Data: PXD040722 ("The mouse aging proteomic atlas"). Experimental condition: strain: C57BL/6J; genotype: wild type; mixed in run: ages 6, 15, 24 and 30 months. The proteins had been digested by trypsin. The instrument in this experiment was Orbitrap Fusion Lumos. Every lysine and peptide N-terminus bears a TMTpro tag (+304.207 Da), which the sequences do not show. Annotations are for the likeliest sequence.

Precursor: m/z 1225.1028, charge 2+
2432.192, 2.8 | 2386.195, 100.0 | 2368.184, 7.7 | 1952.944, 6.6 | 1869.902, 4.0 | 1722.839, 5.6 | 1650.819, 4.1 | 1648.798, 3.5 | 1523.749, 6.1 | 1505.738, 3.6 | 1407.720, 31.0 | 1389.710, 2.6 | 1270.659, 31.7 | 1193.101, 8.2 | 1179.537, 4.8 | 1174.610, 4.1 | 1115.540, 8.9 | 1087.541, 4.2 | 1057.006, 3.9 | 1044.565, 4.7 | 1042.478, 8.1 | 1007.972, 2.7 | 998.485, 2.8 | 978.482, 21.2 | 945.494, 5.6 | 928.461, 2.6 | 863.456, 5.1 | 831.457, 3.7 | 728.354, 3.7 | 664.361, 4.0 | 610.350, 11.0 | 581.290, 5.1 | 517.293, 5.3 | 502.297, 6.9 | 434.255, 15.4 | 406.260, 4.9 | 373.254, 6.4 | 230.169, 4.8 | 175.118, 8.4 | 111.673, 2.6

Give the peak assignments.
- 175.118: y1
- 373.254: y3
- 406.260: a1
- 434.255: b1
- 502.297: y4
- 517.293: b2-CH4SO
- 581.290: b2
- 664.361: b3-CH4SO
- 728.354: b3
- 831.457: y7
- 863.456: b5-CH4SO
- 945.494: y8
- 978.482: b6-CH4SO
- 1042.478: b6
- 1044.565: y9
- 1115.540: b7-CH4SO
- 1179.537: b7
- 1193.101: prec-CH4SO(2+)
- 1270.659: y11
- 1389.710: y12-H2O
- 1407.720: y12

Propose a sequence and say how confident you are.
EM[Oxidation]FAQDHPEVNSLEEVVR, probability 99%

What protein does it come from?
NADP-dependent malic enzyme, mitochondrial (Me3, Q8BMF3), residues 387 to 404.

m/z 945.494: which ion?
That peak, m/z 945.494, is y8: the last 8 residues (NSLEEVVR), charge 1+.